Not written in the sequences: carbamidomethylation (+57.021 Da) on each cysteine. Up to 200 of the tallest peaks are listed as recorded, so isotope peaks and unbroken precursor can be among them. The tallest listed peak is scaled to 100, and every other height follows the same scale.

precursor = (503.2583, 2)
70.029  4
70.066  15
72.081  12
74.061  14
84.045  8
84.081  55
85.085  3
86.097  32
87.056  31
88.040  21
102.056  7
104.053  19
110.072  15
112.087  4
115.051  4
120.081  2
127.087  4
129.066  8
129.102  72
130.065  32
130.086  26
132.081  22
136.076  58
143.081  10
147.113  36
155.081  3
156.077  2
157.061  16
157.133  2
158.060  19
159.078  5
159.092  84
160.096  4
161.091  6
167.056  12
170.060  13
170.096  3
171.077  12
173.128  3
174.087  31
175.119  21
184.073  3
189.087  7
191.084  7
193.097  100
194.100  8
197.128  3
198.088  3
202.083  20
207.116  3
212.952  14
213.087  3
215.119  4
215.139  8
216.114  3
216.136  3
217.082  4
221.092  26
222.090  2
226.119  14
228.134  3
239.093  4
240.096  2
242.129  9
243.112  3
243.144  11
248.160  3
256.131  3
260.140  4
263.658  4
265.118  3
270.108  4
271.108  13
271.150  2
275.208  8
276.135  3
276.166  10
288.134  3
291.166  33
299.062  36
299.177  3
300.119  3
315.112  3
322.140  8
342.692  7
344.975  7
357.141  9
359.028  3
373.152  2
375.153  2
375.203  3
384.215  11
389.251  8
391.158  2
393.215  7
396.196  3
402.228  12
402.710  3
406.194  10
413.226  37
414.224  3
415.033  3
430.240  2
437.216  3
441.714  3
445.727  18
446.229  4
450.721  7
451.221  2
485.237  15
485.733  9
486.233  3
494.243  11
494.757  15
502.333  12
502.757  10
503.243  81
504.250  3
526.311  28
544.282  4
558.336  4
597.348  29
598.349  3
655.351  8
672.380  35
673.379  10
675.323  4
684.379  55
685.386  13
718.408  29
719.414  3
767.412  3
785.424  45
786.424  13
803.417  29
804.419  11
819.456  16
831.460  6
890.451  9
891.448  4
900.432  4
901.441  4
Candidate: GYTSAIHTR (confident, 99%)
Elemental formula: C43H68N14O14; Precursor error: -1.9 ppm; Matched intensity: 30%; Backbone bonds with an ion: 7 of 8; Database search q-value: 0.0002; Source protein: Protein DD3-3 (DPMN_035789, A0A9D4MAC3); Location: 301-309; Species: Dreissena polymorpha; Residues the ladder does not order: G1-Y2
Labelled peaks:
a2	193.10
imm Y	136.08
y6	684.38
y7	785.42
y3	413.23
imm L/I	86.10
y5	597.35
y4	526.31
b2	221.09
y1	175.12
imm H	110.07
imm T	74.06
y7 13C	786.42
y6 13C	685.39
y7-H2O^2	384.22
y2	276.17
b3	322.14
a2 13C	194.10
y6^2	342.69
y7^2	393.22
y4^2	263.66
imm R-NH3	112.09
y5^2	299.18
y3-NH3	396.20
y7-H2O	767.41
y5 13C	598.35
b4-H2O	391.16

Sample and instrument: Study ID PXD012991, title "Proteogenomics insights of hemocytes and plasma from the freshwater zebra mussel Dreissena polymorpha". Species: Dreissena polymorpha. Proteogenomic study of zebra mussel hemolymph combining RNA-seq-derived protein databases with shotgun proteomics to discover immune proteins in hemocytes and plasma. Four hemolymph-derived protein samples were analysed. Enzyme: trypsin. Mass spectrometer used: Q Exactive.